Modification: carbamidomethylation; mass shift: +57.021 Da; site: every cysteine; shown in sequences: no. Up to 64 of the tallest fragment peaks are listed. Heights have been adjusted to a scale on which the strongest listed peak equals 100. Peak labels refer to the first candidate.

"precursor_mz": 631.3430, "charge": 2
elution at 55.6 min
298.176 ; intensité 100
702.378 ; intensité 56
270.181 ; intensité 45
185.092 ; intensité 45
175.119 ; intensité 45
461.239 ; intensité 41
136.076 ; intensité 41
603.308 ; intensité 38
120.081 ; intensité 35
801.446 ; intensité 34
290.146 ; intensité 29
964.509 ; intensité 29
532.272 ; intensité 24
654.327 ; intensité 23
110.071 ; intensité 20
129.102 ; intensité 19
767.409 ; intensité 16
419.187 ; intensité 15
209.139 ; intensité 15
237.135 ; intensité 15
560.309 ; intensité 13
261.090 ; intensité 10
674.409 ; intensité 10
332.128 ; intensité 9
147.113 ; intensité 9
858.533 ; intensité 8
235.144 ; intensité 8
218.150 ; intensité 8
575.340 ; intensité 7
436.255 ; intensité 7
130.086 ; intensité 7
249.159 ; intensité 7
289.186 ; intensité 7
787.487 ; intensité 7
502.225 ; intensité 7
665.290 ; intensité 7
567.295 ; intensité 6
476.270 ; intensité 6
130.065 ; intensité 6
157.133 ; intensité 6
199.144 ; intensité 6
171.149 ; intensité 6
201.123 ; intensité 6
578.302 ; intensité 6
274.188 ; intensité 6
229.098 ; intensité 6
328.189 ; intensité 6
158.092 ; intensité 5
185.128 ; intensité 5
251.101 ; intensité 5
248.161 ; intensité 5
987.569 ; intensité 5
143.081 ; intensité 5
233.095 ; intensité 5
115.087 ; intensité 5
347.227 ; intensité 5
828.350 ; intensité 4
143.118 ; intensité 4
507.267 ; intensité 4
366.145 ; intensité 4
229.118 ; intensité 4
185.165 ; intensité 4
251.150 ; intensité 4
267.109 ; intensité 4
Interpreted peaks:
* 298.176 = b3
* 702.378 = y6
* 270.181 = a3
* 185.092 = b2
* 175.119 = y1
* 461.239 = b4
* 136.076 = imm. Y
* 603.308 = y5
* 801.446 = y7
* 290.146 = y2
* 964.509 = y8
* 532.272 = y4
* 419.187 = y3
* 560.309 = b5
* 157.133 = int(AL-CO)
* 199.144 = int(VV)
* 171.149 = int(VV-CO)
* 158.092 = y1-NH3
* 185.128 = int(AL)
Putative peptide: (+42.01)-AALYVVAIEDR
Match confidence: 0.99
Mods: acetylation on the N-terminus
Chemical formula: C57H92N14O18
Calculated monoisotopic mass: 1260.6714 Da
Precursor error: +0.0 ppm
Share of listed intensity explained: 61%
From protein: Protein arginine N-methyltransferase 8 (PRMT8, Q9NR22)
Protein positions: 219-229
Organism: Homo sapiens
Observed mass: 1260.671 Da

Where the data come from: The sample was obtained from Homo sapiens. Protein digestion was performed with trypsin. Spectra were acquired by HCD fragmentation.